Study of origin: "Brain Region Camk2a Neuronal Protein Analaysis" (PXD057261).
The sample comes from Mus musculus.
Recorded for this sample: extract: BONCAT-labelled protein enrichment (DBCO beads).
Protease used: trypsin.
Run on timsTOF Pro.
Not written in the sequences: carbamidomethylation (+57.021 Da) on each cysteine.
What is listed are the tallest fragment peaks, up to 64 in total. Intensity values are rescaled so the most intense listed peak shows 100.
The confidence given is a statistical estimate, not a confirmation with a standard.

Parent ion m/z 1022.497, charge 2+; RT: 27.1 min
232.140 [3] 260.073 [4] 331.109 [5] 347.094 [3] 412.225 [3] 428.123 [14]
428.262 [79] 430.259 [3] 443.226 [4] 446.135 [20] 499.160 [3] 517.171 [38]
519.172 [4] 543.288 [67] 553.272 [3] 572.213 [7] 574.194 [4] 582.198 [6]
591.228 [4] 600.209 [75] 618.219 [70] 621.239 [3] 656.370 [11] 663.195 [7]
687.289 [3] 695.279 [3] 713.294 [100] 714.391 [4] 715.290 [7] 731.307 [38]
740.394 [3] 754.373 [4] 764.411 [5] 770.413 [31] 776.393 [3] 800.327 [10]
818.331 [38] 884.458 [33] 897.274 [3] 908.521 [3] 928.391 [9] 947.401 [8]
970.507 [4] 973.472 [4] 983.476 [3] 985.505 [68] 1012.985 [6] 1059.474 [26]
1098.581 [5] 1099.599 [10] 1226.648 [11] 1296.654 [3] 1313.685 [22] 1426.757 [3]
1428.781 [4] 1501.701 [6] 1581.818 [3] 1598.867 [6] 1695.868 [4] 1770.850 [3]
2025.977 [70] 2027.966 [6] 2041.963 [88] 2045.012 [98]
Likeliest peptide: [Formyl]-ACADATLSQITNNIDPVGR
Probability: 0.90
Chemical formula: C83H138N26O32S
Calculated mass: 2042.9691 Da
Protein match: Guanine nucleotide-binding protein G(I)/G(S)/G(T) subunit beta-1 (Gnb1, P62874)
Measured neutral mass: 2042.979 Da
Order not shown by the fragments: A1-C2, P16-V17, G18-R19
Interpreted peaks: {"y2": 232.14, "b2": 260.07, "b3": 331.11, "b4-H2O": 428.12, "y4": 428.26, "internal ITNN": 443.23, "b4": 446.14, "b5-H2O": 499.16, "b5": 517.17, "y5": 543.29, "b6-H2O": 600.21, "b6": 618.22, "y6": 656.37, "b7-H2O": 713.29, "b7": 731.31, "y14²⁺": 764.41, "y7": 770.41, "b8-H2O": 800.33, "b8": 818.33, "y8": 884.46, "b9-H2O": 928.39, "y9": 985.51, "b10": 1059.47, "y10": 1098.58, "y11": 1226.65, "y12-NH3": 1296.65, "y12": 1313.69, "y13": 1426.76, "b14": 1501.70, "y15-NH3": 1581.82, "y15": 1598.87, "y16-H2O": 1695.87}